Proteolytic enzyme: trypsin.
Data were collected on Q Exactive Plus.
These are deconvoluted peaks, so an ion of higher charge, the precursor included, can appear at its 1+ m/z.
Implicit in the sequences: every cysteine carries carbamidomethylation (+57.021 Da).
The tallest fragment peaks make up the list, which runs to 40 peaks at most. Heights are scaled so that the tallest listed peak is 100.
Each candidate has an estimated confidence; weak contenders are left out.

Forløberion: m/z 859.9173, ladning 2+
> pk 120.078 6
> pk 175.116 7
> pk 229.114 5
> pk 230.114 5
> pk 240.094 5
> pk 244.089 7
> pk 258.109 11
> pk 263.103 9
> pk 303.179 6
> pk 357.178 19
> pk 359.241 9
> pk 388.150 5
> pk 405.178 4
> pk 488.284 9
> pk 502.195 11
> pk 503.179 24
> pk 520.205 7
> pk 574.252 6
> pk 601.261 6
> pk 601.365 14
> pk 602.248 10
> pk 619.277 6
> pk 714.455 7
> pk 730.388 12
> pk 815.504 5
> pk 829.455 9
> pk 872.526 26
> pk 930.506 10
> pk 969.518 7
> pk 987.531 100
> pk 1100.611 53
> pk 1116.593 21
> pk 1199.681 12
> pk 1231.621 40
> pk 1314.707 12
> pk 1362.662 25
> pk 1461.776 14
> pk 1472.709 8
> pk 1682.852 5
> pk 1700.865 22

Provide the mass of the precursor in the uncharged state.
1717.820 Da, calculated as (m/z − 1.00728) × 2.

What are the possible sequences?
LDQMDEDGTILEALR
P(correct): 0.99

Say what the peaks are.
175.116 y1 | 229.114 b2 | 357.178 b3 | 359.241 y3 | 488.284 y4 | 601.365 y5 | 714.455 y6 | 815.504 y7 | 872.526 y8 | 987.531 y9 | 1116.593 y10 | 1231.621 y11 | 1362.662 y12 | 1472.709 y13-H2O

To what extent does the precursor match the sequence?
Using the theoretical m/z of 859.9169, one obtains an error of +0.5 ppm.

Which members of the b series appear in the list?
b2 and b3.

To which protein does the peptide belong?
Transcriptional repressor MprA (emrR, A0A7H8UDR3), residues 162 to 176.